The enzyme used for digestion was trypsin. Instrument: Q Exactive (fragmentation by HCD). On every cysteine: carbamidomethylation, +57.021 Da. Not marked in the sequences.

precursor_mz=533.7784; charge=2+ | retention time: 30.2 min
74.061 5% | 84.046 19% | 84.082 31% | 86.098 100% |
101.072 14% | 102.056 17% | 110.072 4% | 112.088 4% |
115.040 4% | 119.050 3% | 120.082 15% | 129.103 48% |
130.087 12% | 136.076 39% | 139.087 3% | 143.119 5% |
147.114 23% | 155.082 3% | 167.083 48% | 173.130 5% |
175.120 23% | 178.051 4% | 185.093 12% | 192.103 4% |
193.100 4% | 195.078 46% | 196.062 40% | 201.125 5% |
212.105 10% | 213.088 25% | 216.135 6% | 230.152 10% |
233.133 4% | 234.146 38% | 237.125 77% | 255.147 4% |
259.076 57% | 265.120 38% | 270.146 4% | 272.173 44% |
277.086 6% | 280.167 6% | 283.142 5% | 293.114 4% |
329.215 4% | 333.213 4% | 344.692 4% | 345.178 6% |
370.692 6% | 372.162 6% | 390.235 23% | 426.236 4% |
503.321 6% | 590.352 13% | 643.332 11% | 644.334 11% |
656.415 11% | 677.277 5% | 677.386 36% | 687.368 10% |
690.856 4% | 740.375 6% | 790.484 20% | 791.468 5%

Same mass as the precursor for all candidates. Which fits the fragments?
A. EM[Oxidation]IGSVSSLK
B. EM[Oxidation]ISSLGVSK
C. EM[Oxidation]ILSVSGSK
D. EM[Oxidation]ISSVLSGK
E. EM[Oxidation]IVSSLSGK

Option: B; peptide: EM[Oxidation]ISSLGVSK. The matched b and y ions number 3 for A, 8 for B, 4 for C, 5 for D and 3 for E.

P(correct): 99%
Labelled peaks:
* 84.05 = imm E-H2O
* 84.08 = imm K-NH3
* 86.10 = imm L/I
* 102.06 = a1+
* 129.10 = y1-H2O+
* 130.09 = y1-NH3+
* 147.11 = y1+
* 213.09 = b2-CH4SO+
* 216.14 = y2-H2O+
* 234.15 = y2+
* 259.08 = b2-H2O+
* 277.09 = b2+
* 333.21 = y3+
* 345.18 = internal SSLG
* 372.16 = b3-H2O+
* 390.24 = y4+
* 503.32 = y5+
* 590.35 = y6+
* 677.39 = y7+